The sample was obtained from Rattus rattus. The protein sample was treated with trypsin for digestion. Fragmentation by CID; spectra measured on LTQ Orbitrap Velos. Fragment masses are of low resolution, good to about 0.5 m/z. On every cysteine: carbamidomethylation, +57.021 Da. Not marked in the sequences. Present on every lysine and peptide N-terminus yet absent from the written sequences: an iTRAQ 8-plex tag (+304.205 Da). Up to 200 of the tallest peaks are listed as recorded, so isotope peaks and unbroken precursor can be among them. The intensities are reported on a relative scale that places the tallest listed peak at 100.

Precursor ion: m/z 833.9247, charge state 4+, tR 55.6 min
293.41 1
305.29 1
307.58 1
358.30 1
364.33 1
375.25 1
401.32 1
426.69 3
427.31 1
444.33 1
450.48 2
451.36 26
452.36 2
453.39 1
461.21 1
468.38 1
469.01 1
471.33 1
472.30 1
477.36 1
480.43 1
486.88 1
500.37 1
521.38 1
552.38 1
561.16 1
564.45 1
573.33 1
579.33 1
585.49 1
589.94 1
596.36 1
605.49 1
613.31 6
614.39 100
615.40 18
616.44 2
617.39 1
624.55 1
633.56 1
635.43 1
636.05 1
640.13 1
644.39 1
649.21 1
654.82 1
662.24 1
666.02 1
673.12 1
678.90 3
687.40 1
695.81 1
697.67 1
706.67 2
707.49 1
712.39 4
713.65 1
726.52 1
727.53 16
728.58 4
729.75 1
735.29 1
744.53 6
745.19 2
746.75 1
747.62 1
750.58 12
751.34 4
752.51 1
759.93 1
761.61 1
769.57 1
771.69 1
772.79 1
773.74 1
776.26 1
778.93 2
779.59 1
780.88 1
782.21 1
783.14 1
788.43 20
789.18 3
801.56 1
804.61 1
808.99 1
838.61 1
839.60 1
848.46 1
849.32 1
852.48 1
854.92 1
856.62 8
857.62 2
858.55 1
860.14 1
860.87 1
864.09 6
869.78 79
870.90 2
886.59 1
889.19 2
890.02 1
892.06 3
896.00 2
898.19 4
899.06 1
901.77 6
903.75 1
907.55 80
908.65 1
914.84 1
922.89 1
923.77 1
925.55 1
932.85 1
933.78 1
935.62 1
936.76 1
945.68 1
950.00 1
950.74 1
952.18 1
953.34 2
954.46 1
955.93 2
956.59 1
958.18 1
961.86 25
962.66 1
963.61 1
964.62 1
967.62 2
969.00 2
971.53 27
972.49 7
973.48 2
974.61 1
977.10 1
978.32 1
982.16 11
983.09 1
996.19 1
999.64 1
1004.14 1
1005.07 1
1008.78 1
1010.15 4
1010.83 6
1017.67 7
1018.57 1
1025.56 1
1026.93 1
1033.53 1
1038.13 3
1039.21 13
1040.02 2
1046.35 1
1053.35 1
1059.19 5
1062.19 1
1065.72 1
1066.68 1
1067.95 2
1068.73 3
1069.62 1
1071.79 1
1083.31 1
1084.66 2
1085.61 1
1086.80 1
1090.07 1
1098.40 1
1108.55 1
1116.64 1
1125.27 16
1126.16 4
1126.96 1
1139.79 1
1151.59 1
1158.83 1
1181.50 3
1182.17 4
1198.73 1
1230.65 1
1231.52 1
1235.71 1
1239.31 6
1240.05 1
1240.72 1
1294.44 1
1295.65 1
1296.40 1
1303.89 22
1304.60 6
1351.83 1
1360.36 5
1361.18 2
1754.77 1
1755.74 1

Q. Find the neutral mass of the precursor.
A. The value is 3331.670 Da, the product of (m/z − 1.00728) and 4.

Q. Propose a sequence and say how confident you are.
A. ERFDRFNACFESVATNIDEIYK, almost certain, 99%

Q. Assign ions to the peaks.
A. 426.69 = b(4)++ | 451.36 = y(1) | 452.36 = y(1) iso1 | 614.39 = y(2) | 615.40 = y(2) iso1 | 727.53 = y(3) | 728.58 = y(3) iso1 | 750.58 = b(16)+++ | 788.43 = b(17)+++ | 856.62 = y(4) | 857.62 = y(4) iso1 | 869.78 = b(19)+++ | 889.19 = b(11)++ | 907.55 = b(20)+++ | 971.53 = y(5) | 972.49 = y(5) iso1 | 982.16 = b(13)++ | 1017.67 = b(14)++ | 1059.19 = b(15)-H2O++ | 1067.95 = b(15)++ | 1125.27 = b(16)++ | 1239.31 = b(18)++ | 1303.89 = b(19)++ | 1360.36 = b(20)++

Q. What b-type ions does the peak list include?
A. b4, b11, b13, b14, b15, b16, b17, b18, b19 and b20.

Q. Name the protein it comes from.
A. Structural maintenance of chromosomes protein 1A (Smc1a, Q9Z1M9, Rattus norvegicus), residues 1065 to 1086.

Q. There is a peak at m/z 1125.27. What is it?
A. At m/z 1125.27 the ion is b(16)++, which denotes the first 16 residues (ERFDRFNACFESVATN), charge 2+.